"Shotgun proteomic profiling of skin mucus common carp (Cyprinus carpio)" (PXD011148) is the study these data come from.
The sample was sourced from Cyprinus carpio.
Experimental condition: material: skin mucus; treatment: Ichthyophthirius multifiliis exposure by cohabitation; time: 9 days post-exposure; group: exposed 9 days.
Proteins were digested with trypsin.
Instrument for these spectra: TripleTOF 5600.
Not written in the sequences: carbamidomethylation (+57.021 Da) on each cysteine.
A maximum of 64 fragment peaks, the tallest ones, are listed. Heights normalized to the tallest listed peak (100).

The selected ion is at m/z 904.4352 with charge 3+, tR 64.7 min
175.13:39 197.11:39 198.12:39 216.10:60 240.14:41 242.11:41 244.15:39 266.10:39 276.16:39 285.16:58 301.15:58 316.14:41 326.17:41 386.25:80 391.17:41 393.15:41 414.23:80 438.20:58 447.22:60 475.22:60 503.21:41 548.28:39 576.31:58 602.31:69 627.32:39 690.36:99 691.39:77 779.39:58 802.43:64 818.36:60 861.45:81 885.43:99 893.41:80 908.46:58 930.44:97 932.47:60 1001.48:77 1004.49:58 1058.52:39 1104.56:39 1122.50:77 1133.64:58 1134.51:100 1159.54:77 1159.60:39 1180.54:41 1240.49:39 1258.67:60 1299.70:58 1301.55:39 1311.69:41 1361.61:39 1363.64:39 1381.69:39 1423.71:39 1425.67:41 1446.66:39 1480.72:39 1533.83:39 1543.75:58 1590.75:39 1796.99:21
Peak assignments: 276.16 y2; 447.22 y4; 893.41 y8; 1122.50 y11; 1480.72 y15; 301.15 b4; 414.23 b5; 818.36 y7-H2O; 438.20 y8-H2O²⁺; 1363.64 y14-H2O; 1590.75 y16-H2O
Leading candidate: SGVGLPSMSSSIQVSATGATGEIM(+15.99)GNEK, 90%
Modifications: oxidation on M24; Molecular formula: C110H187N31O44S2; Monoisotopic mass: 2710.2790 Da; Mass error: +1.8 ppm; Intensity explained: 19%; Cleavages seen: 7 of 27; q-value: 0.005; Neutral mass: 2710.284 Da